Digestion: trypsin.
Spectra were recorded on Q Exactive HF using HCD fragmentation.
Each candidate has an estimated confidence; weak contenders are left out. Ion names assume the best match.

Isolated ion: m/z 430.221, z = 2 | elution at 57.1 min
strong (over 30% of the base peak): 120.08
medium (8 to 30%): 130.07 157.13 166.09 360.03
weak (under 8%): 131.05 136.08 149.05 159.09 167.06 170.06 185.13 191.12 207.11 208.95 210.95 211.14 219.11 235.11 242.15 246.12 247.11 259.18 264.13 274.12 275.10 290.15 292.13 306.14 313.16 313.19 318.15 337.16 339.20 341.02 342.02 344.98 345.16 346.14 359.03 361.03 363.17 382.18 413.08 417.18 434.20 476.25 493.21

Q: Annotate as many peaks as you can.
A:
y1 +F: 166.09
y2 +F: 313.16
b2 +AL: 185.13
b3 +Q: 313.19
b4 +Y: 476.25
a2: 157.13
int AF-28: 191.12
int YA-28: 207.11
int AF: 219.11
int YA: 235.11
int LQ: 242.15
int QY-28: 264.13
int QY: 292.13
int QYA: 363.17
int YAF: 382.18
imm F: 120.08
imm Y: 136.08

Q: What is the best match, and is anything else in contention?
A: ALQYAFF - 0.90

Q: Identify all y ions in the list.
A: y1 and y2.